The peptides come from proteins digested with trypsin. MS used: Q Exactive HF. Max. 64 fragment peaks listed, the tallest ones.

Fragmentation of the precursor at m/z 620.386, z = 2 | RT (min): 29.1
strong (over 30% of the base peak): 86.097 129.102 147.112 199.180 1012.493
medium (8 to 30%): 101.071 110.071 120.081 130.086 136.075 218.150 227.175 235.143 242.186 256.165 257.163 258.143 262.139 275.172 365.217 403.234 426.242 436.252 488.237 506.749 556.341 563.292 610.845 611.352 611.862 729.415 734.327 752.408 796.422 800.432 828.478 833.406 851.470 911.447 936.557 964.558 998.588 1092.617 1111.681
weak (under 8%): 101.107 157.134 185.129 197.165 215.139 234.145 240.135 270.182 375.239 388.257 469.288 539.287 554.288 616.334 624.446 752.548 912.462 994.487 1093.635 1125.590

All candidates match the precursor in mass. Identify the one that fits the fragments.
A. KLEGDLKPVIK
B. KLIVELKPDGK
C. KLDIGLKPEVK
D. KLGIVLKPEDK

Candidate D, KLGIVLKPEDK.

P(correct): 99%
Interpreted peaks:
  147.112 y1
  262.139 y2
  488.237 y4
  616.334 y5
  729.415 y6
  365.217 y6 2+
  828.478 y7
  998.588 y9
  1111.681 y10
  556.341 y10 2+
  242.186 b2
  624.446 b6
  752.548 b7
  129.102 y1-H2O
  130.086 y1-NH3
  101.107 a1
  611.862 p-NH3 2+
  270.182 int(GIV)
  86.097 imm(L/I)
Likely co-fragmented peptide: QRLAPGEVLQK/2 at m/z 619.86, with y2 275.172, y3 388.257, b4 469.288, b7 752.408, b8 851.470, b9 964.558, b10 1092.617